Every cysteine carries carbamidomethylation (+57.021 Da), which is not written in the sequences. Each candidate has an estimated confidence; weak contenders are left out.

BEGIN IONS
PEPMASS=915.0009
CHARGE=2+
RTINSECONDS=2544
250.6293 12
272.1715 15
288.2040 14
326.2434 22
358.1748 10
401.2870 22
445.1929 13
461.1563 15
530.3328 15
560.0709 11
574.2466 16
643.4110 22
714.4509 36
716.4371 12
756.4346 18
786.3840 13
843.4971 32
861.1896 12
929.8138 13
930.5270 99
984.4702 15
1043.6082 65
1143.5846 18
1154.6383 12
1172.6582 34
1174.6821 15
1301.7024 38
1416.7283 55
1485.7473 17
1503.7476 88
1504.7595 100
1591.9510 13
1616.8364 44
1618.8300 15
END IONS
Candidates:
  LVLSDEELSEALELLR, 0.99
Modified residues: none
Chemical formula: C80H137N19O29
Mass error: +2.3 ppm
Cleavages seen: 13 of 15
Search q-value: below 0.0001
Measured neutral mass: 1827.987 Da
Order taken from the database: L1-V2, L15-R16
Ion assignments: y2 = 288.20, b3 = 326.24, y3 = 401.29, int LSDE = 445.19, y4 = 530.33, y5 = 643.41, y6 = 714.45, b7 = 786.38, y7 = 843.50, y8 = 930.53, y9 = 1043.61, y10-H2O = 1154.64, y10 = 1172.66, y11 = 1301.70, y12 = 1416.73, y13-H2O = 1485.75, y13 = 1503.75, y13 isotope = 1504.76, y14 = 1616.84

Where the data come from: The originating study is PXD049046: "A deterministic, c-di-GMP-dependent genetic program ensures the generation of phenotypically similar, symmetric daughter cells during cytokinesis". The specimen is from Myxococcus xanthus. The sample: material: cells; treatment: biotin 100 µM and cephalexin 35 µg/ml; time: 4 h; medium: 1% CTT liquid medium; extract: streptavidin enrichment of biotinylated proteins, on-bead tryptic digest. Cleaved with trypsin. Spectra from Orbitrap Exploris 480, fragmentation method HCD.